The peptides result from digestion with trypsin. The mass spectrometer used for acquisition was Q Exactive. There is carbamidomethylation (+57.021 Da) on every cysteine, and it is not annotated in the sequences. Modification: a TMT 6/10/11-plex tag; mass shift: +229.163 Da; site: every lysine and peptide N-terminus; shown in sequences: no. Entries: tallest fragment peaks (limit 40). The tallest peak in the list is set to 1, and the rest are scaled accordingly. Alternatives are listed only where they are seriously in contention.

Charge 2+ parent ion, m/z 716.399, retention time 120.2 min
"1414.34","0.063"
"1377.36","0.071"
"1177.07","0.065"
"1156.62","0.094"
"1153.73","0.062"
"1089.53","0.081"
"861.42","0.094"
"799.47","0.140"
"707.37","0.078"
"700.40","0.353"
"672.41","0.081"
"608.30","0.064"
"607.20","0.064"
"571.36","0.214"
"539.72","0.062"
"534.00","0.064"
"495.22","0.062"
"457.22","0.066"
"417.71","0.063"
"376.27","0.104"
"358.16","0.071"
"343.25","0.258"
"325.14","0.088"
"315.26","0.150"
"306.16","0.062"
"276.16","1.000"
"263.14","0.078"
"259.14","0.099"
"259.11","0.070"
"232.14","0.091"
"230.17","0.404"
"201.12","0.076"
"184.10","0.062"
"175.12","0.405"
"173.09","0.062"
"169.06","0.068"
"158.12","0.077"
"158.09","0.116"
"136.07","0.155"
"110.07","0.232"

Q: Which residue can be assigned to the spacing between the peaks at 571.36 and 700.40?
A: The observed gap, 129.04, agrees with the residue mass of glutamate (E), 129.04.

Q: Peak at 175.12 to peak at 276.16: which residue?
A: Delta = 101.04; match: threonine (T) (residue mass 101.05).

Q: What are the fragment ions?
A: 276.16 is y2 | 175.12 is y1 | 230.17 is intact tag | 700.40 is b4 | 343.25 is b1 | 571.36 is b3 | 315.26 is a1 | 799.47 is b5 | 158.09 is y1-NH3 | 259.14 is y2-NH3 | 861.42 is y7 | 1156.62 is b8 | 1089.53 is y9 | 672.41 is a4 | 358.16 is internal IDE | 457.22 is internal IDEV

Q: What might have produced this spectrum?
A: LIDEVIEDTR (0.99)

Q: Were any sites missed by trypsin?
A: None present.

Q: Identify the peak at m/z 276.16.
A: Peak at m/z 276.16, assigned y2: the last 2 residues (TR), charge 1+.

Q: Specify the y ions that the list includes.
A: y1, y2, y7 and y9.